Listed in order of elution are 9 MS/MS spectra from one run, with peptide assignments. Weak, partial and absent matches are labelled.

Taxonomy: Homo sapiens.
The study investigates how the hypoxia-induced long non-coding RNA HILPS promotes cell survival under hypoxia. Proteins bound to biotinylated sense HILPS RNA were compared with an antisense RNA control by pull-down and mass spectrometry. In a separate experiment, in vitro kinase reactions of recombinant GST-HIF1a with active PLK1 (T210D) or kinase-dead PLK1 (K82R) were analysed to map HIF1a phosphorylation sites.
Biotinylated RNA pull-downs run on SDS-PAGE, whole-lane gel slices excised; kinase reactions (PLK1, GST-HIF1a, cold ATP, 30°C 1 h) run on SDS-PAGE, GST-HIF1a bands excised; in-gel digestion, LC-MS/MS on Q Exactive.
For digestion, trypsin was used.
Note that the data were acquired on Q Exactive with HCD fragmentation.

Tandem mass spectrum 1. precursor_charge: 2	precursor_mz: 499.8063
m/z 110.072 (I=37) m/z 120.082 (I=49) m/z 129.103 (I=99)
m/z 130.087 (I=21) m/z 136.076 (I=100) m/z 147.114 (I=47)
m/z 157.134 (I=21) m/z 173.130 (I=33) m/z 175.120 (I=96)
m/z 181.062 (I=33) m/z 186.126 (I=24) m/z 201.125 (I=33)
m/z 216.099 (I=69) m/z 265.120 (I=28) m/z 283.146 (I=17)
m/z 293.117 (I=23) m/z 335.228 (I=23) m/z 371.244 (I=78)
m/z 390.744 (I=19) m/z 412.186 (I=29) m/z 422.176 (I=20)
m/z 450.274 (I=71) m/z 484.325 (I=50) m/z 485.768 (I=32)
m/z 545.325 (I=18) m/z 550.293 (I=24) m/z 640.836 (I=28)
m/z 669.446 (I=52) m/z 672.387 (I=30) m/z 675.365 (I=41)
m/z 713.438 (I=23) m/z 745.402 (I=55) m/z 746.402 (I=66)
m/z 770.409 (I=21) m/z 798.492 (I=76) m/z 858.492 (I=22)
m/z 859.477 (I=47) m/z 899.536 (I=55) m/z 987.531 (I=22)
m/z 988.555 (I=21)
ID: VTEK(cam)IPVR - moderate
Peak identities:
* 175.120 = y1
* 371.244 = y3
* 484.325 = y4
* 669.446 = y5
* 335.228 = y5++
* 798.492 = y6
* 899.536 = y7
* 450.274 = y7++
* 201.125 = b2
* 390.744 = y6-H2O++
* 173.130 = a2

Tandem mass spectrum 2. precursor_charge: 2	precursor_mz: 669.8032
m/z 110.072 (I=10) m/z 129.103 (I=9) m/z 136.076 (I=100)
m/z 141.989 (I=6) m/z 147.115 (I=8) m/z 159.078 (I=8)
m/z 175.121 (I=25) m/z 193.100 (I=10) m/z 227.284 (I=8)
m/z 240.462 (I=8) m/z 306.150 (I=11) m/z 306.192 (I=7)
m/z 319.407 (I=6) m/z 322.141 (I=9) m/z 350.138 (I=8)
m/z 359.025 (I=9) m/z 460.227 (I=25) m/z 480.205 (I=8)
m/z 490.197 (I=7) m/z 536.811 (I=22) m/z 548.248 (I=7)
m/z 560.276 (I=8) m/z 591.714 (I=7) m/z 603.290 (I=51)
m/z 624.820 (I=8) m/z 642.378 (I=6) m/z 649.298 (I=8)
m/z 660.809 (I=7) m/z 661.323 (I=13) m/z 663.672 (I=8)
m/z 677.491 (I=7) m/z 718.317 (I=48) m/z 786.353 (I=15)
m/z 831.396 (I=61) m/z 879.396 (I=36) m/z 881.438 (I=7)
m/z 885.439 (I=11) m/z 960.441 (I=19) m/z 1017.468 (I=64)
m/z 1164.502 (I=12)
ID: TGYGELN(deam)GNAGER - very high
Mods: deamidation on N7; Monoisotopic mass: 1337.5848 Da
Peak identities:
* 175.121 = y1
* 603.290 = y6
* 718.317 = y7
* 831.396 = y8
* 960.441 = y9
* 1017.468 = y10
* 159.078 = b2
* 322.141 = b3
* 1164.502 = b12
* 490.197 = b5-H2O
* 660.809 = p-H2O++
* 350.138 = internal-YGE
* 136.076 = immonium Y

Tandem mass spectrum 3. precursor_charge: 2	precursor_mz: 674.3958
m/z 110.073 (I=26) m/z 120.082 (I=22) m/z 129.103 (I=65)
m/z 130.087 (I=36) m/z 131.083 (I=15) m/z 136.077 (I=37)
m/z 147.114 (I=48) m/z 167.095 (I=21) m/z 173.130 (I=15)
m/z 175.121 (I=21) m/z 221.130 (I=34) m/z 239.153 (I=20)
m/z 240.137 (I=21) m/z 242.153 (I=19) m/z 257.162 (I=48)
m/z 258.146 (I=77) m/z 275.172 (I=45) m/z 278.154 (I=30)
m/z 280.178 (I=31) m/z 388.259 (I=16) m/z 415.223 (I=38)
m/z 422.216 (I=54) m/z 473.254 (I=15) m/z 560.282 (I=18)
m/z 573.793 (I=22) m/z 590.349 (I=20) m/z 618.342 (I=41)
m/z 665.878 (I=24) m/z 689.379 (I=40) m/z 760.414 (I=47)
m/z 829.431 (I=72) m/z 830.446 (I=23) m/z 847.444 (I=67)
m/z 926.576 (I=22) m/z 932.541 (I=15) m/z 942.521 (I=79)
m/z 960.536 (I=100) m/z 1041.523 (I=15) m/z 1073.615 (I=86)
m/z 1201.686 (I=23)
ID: (cam)-HINPVAASLIQK - low / H(cam)INPVAASLIQK - very low
Same sequence; the site is what is uncertain.
Peak identities (top candidate):
* 147.114 = y1
* 275.172 = y2
* 388.259 = y3
* 926.576 = y9
* 422.216 = b3
* 618.342 = b5
* 689.379 = b6
* 760.414 = b7
* 847.444 = b8
* 960.536 = b9
* 1073.615 = b10
* 1201.686 = b11
* 129.103 = y1-H2O
* 130.087 = y1-NH3
* 257.162 = y2-H2O
* 258.146 = y2-NH3
* 829.431 = b8-H2O
* 415.223 = b8-H2O++
* 942.521 = b9-H2O
* 167.095 = a1
* 280.178 = a2
* 590.349 = a5
* 932.541 = a9
* 665.878 = p-NH3++
* 242.153 = internal-IQ
* 110.073 = immonium H

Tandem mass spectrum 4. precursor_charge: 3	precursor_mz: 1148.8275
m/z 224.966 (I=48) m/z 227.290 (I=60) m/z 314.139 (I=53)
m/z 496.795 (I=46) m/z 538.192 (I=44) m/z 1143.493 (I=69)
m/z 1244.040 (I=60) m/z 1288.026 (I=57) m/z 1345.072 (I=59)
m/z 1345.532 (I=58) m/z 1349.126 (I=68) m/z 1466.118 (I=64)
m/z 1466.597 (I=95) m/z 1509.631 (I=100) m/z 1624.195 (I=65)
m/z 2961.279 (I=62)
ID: TPDLSNQNSSDQANEEWETASESSDFN(deam)ERR - very low / TPDLSNQNSSDQAN(deam)EEWETASESSDFNERR - very low / TPDLSNQNSSDQ(deam)ANEEWETASESSDFNERR - very low
Same sequence; the site is what is uncertain.
Peak identities (top candidate):
* 1143.493 = y19++
* 1345.072 = y23++
* 1466.118 = y25++
* 1509.631 = y26++
* 314.139 = b3

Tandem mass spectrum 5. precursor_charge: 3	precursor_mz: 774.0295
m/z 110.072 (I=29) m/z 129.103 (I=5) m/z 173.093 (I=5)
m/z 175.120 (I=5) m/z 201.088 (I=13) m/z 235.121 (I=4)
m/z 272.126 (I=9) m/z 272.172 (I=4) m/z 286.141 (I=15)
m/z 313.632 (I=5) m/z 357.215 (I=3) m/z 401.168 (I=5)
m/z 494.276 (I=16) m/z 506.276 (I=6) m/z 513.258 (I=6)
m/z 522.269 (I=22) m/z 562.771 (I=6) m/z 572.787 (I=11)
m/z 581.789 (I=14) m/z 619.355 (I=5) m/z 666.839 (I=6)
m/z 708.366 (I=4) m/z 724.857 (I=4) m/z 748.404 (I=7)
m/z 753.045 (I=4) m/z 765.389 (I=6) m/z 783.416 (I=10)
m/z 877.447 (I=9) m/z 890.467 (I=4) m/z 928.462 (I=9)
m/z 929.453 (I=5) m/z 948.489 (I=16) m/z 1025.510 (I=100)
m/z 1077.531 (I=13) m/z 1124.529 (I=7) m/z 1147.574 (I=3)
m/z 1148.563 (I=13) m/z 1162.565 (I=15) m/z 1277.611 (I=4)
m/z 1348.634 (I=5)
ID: (cam)-HM(ox)FHVAWVDPEDPYKGYR - very low / H(cam)M(ox)FHVAWVDPEDPYKGYR - very low / HM(ox)FH(cam)VAWVDPEDPYKGYR - very low
Same sequence; the site is what is uncertain.
Peak identities (top candidate):
* 175.120 = y1
* 783.416 = y6
* 1124.529 = y9
* 562.771 = y9++
* 313.632 = b4++
* 506.276 = y4-NH3
* 110.072 = immonium H

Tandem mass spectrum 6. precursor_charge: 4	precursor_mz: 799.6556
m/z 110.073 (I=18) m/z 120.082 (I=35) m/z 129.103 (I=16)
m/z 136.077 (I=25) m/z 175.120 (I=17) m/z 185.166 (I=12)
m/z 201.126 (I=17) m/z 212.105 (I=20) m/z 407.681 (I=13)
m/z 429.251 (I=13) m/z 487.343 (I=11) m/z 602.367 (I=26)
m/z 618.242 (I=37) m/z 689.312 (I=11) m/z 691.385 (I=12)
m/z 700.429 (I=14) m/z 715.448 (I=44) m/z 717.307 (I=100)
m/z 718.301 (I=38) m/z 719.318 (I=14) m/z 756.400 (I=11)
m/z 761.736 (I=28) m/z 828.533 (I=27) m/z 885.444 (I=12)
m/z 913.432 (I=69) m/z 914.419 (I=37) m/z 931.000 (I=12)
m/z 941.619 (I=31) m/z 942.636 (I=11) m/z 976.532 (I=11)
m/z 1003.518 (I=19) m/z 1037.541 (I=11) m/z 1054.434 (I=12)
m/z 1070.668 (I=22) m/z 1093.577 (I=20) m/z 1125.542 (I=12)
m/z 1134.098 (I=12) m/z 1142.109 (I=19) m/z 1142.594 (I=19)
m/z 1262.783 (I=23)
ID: MADHYVPVPGGPNNN(deam)NYANVELILDIAKR - very low / MADHYVPVPGGPNNNN(deam)YANVELILDIAKR - very low / MADHYVPVPGGPNN(deam)NNYANVELILDIAKR - very low / MADHYVPVPGGPNNNNYAN(deam)VELILDIAKR - very low
Same sequence; the site is what is uncertain.
Peak identities (top candidate):
* 175.120 = y1
* 487.343 = y4
* 602.367 = y5
* 715.448 = y6
* 828.533 = y7
* 941.619 = y8
* 1070.668 = y9
* 931.000 = y16++
* 1093.577 = y20++
* 1142.109 = y21++
* 761.736 = y21+++
* 618.242 = b5
* 717.307 = b6
* 407.681 = b7++
* 913.432 = b8
* 689.312 = a6
* 212.105 = internal-PN
* 110.073 = immonium H
* 136.077 = immonium Y

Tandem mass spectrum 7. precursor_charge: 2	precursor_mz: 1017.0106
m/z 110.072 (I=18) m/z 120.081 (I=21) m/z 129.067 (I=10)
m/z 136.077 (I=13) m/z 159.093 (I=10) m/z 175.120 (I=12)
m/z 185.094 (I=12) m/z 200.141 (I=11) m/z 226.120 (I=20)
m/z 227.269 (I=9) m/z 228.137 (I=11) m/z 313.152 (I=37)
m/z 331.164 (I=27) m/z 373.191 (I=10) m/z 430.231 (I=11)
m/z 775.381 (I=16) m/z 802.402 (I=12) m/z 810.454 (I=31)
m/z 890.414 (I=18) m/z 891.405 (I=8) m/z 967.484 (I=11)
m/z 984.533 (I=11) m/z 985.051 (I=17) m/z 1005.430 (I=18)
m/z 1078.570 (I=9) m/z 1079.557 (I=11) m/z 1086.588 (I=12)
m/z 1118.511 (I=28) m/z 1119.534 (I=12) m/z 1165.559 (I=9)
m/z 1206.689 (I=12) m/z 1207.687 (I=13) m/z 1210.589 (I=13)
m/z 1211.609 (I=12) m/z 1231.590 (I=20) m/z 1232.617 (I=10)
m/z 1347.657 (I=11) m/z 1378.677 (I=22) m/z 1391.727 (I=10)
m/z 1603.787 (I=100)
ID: TTQVPQFILDDFIQN(-nh3)DR - low / TTQVPQFILDDFIQ(-nh3)NDR - very low
Same sequence; the site is what is uncertain.
Peak identities (top candidate):
* 175.120 = y1
* 775.381 = y6
* 890.414 = y7
* 1005.430 = y8
* 1118.511 = y9
* 1231.590 = y10
* 1378.677 = y11
* 1603.787 = y13
* 331.164 = b3
* 430.231 = b4
* 802.402 = b7
* 185.094 = b2-H2O
* 313.152 = b3-H2O
* 200.141 = internal-QV-CO
* 226.120 = internal-PQ
* 228.137 = internal-QV
* 373.191 = internal-PQF
* 120.081 = immonium F

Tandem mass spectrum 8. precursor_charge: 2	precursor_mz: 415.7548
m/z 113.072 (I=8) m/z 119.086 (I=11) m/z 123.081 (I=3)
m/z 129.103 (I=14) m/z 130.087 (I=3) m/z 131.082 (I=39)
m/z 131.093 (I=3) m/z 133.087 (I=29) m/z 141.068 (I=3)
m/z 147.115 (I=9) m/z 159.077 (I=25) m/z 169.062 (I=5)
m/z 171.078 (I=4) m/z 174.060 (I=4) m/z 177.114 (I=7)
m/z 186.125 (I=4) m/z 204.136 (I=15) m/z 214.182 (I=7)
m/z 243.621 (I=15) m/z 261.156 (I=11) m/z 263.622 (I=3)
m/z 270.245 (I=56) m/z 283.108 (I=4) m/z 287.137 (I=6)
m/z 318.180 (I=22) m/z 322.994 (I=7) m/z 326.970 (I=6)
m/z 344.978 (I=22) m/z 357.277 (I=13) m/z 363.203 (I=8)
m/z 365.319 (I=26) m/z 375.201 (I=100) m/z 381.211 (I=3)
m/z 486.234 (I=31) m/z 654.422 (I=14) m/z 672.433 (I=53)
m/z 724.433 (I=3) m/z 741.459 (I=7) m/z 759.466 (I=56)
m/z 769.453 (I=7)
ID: KRGLGGGGK with an M+1 precursor - moderate / GRKIGGNK with an M+1 precursor - very low
The fragments do not clearly separate these candidates.
Peak identities (top candidate):
* 147.115 = y1
* 204.136 = y2
* 261.156 = y3
* 318.180 = y4
* 375.201 = y5
* 129.103 = y1-H2O
* 130.087 = y1-NH3
* 186.125 = y2-H2O

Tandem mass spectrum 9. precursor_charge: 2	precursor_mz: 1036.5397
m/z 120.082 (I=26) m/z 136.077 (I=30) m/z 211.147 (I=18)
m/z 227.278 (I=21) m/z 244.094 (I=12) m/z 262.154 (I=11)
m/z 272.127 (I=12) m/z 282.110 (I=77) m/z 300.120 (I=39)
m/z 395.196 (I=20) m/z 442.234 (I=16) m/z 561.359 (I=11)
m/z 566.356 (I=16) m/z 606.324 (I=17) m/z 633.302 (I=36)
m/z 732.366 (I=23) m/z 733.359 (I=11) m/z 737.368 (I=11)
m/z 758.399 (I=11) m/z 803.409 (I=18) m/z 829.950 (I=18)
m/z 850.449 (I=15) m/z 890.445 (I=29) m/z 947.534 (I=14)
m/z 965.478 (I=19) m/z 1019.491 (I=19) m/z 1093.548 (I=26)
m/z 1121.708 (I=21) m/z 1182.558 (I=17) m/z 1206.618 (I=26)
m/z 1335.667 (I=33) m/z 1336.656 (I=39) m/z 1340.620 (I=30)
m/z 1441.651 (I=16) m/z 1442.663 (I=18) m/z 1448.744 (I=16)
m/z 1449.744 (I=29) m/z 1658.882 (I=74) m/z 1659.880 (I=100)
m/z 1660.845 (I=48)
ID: DPSLPLLELQDIMTSVSGR with an M+1 precursor - high
Mods: none; Monoisotopic mass: 2070.0667 Da
Peak identities:
* 606.324 = y6
* 737.368 = y7
* 850.449 = y8
* 965.478 = y9
* 1093.548 = y10
* 1206.618 = y11
* 1335.667 = y12
* 1448.744 = y13
* 1658.882 = y15
* 829.950 = y15++
* 300.120 = b3
* 282.110 = b3-H2O
* 395.196 = b4-H2O
* 272.127 = a3
* 566.356 = internal-PLLEL
* 1449.744 = y13 iso1
* 1659.880 = y15 iso1